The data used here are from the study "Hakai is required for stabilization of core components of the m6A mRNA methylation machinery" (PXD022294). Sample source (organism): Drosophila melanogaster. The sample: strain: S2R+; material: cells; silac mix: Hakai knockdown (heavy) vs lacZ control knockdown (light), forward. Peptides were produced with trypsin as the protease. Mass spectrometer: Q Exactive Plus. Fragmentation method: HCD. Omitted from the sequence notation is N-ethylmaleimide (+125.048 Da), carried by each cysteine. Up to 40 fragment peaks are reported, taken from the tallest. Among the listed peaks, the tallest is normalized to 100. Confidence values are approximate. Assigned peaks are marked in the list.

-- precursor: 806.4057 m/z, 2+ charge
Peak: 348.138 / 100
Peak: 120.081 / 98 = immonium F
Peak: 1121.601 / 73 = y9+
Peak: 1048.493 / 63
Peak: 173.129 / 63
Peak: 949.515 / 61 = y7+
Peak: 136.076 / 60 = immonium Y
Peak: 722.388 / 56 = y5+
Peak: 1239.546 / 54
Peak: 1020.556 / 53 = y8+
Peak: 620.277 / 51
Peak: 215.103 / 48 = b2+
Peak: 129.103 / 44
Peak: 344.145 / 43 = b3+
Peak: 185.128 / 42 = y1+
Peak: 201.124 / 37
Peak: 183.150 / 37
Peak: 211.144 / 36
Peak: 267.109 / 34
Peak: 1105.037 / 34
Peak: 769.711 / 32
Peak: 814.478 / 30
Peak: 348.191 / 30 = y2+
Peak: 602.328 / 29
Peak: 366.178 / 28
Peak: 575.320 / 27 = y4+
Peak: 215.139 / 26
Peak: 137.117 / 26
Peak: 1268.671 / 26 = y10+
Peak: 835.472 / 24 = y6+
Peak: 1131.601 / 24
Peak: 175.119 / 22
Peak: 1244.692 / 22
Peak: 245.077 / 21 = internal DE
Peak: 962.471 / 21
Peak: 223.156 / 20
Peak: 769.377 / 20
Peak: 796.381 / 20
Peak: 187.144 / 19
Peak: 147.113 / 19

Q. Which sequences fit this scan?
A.
1) VDEFTANLFNIYR(+10), probability 0.99